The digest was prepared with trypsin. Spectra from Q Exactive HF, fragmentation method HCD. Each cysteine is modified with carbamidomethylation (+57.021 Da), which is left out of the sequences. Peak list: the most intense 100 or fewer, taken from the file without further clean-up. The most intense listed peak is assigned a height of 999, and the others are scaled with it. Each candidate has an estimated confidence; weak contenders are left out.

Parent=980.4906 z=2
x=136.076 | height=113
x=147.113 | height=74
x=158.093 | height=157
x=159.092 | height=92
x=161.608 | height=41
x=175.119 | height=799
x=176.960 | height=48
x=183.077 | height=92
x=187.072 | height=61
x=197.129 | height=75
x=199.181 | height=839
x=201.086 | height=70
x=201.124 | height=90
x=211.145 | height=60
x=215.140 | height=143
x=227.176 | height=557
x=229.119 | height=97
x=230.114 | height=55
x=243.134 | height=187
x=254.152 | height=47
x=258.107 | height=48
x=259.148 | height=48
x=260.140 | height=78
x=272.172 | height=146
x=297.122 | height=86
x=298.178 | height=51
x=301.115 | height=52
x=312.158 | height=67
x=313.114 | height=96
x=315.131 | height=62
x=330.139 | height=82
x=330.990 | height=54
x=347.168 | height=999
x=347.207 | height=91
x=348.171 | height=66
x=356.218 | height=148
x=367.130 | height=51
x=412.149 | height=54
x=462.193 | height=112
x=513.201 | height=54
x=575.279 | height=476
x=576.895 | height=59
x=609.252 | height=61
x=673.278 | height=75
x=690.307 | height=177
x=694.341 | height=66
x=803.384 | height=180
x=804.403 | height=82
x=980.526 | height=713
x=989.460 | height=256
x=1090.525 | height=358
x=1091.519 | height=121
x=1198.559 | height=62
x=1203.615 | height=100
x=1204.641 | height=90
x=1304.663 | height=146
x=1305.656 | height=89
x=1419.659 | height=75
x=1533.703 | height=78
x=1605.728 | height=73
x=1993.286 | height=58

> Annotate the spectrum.
y1+ +R at 175.119; y3+ +GD at 347.168; y4+ +D at 462.193; y5+ +L at 575.279; y6+ +D at 690.307; y7+ +L at 803.384; y8+ +W at 989.460; y9+ +T at 1090.525; y10+ +L at 1203.615; y11+ +T at 1304.663; y12+ +D at 1419.659; y13+ +N at 1533.703; b2+ +LL at 227.176; b3+ +E at 356.218; y1-NH3+ at 158.093; y3-NH3+ at 330.139; y6-NH3+ at 673.278; a2+ at 199.181; int. EA-H2O at 183.077; int. TL-H2O at 197.129; int. EA at 201.086; int. LD-CO at 201.124; int. TL at 215.140; int. LD at 229.119; int. LE at 243.134; int. EAN-H2O at 297.122; int. AND at 301.115; int. EAN at 315.131; immonium W at 159.092; y3+ M+1 at 348.171; y9+ M+1 at 1091.519; y11+ M+1 at 1305.656

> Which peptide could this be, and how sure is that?
#1 LLEANDTLTWLDLDGDR [0.99]

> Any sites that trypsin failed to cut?
None present.

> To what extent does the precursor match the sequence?
Using the theoretical m/z of 980.4865, one obtains an error of +4.1 ppm.

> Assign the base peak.
Peak at m/z 347.168, assigned y3+: the last 3 residues (GDR), charge 1+.